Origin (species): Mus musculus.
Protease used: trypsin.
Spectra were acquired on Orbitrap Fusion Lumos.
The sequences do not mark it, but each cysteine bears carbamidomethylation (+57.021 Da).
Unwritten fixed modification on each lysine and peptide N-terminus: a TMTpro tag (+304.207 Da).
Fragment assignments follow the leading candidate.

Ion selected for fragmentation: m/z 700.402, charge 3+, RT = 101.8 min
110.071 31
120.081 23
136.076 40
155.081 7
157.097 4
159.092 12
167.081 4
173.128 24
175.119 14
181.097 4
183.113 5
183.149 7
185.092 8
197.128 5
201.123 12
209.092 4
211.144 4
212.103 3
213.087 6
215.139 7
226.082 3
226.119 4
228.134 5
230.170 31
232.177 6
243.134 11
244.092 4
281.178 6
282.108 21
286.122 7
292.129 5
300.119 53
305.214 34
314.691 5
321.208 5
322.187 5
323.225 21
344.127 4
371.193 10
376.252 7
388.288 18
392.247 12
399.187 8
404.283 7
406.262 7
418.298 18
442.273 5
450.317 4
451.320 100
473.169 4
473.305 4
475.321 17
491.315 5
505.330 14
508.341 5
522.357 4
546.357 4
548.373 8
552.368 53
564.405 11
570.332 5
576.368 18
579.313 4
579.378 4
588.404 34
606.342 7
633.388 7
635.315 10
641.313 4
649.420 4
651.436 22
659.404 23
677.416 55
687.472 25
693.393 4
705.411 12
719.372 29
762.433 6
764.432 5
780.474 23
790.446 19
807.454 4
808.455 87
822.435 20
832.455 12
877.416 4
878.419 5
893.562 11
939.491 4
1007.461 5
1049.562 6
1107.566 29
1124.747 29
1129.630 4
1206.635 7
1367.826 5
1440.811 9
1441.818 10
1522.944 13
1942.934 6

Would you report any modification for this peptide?
The answer is no.

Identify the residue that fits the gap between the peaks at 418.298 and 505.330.
Difference 87.032, in line with serine (S) (residue mass 87.032).

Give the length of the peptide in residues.
A total of 14 residues.

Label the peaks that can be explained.
451.320  y1
552.368  y2
651.436  y3
780.474  y4
893.562  y5
418.298  b1
505.330  b2
576.368  b3
677.416  b4
808.455  b5
1107.566  b8
1206.635  b9
832.455  y13-H2O²⁺
659.404  b4-H2O
790.446  b5-H2O
548.373  a3
649.420  a4
282.108  int PSD-H2O
300.119  int PSD
399.187  int PSDV
641.313  int PSDVLE
305.214  tag ion

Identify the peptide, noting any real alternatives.
LSATMPSDVLEVTK (secure, 99%)

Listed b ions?
b1, b2, b3, b4, b5, b8 and b9.